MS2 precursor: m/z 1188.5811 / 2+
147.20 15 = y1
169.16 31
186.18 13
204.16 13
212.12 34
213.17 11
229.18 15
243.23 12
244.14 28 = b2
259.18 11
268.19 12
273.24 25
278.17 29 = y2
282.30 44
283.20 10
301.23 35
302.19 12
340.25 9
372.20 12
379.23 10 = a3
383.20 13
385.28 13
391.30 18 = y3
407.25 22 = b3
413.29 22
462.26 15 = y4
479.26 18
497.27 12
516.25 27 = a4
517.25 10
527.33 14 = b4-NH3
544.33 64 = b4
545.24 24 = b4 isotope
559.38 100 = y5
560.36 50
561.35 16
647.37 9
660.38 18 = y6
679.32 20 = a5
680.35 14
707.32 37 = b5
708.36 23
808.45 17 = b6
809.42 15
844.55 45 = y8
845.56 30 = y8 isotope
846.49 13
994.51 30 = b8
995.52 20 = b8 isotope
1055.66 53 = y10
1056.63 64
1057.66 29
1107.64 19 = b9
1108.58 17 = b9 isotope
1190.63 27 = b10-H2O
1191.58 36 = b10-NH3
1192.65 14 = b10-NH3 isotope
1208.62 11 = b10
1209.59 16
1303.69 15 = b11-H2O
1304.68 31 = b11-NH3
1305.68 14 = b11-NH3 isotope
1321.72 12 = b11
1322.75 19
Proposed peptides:
#1 NEYHYTGELTIPNPSTPALMK - 0.99
Chemical formula: C106H162N26O34S
Precursor error: +0.4 ppm
Intensity explained: 56%

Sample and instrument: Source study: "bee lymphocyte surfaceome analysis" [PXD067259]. The analysed material came from Apis mellifera. The study maps the cell surface proteome (surfaceome) of honey bee hemocytes to catalogue proteins that mediate immune cell interactions. Hemocytes were shaved with trypsin to release surface peptides, which were analysed by shotgun proteomics alongside transcriptomics. Experimental condition: material: hemocytes; extract: cell-surface tryptic shaving peptides. Digestion enzyme: trypsin. Instrument and fragmentation method: Orbitrap Exploris 240, HCD. Fragment m/z values are accurate only to about 0.5.